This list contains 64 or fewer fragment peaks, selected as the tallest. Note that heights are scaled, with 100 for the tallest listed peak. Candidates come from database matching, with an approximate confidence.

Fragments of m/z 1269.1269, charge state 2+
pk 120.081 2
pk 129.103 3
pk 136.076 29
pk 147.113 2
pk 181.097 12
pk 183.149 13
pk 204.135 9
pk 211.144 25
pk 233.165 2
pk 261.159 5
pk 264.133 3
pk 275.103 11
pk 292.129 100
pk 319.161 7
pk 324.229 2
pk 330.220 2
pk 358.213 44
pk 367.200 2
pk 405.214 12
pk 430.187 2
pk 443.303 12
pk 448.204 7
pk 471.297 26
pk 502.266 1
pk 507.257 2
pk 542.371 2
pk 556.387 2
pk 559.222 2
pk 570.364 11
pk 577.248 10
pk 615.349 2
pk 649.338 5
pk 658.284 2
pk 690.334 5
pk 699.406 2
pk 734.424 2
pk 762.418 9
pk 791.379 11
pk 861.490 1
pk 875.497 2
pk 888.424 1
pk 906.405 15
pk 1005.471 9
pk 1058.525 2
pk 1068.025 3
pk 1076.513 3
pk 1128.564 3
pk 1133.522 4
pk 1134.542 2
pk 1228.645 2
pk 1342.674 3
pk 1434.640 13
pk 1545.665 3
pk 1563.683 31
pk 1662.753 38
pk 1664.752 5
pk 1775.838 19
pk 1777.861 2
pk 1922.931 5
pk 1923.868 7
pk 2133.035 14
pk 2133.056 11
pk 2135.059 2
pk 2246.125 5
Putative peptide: YQIPLFIVEN(-nh3)GFGAVDTLEEDGK (prob. 70%)
Neutral mass: 2536.239 Da
Marked peaks: 120.081 [F immonium], 129.103 [y1-18], 136.076 [Y immonium], 147.113 [y1], 183.149 [int(IP-28)], 204.135 [y2], 211.144 [int(IP)], 233.165 [int(LF-28)], 261.159 [int(LF)], 264.133 [a2], 275.103 [b2-17], 292.129 [b2], 319.161 [y3], 324.229 [int(IPL)], 358.213 [int(PLF)], 405.214 [b3], 448.204 [y4], 471.297 [int(IPLF)], 502.266 [b4], 570.364 [int(PLFIV)], 577.248 [y5], 615.349 [b5], 690.334 [y6], 699.406 [int(PLFIVE)], 734.424 [a6], 762.418 [b6], 791.379 [y7], 875.497 [b7], 888.424 [y17^2], 906.405 [y8], 1005.471 [y9], 1076.513 [y10], 1434.640 [y14], 1545.665 [y15-18], 1563.683 [y15], 1662.753 [y16], 1775.838 [y17], 2133.035 [y20], 2246.125 [y21]

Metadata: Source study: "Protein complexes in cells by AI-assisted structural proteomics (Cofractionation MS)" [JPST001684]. The sample derives from Bacillus subtilis subsp. subtilis str. 168. Recorded for this sample: strain: 168. Digest: trypsin. Acquisition was done on Q Exactive.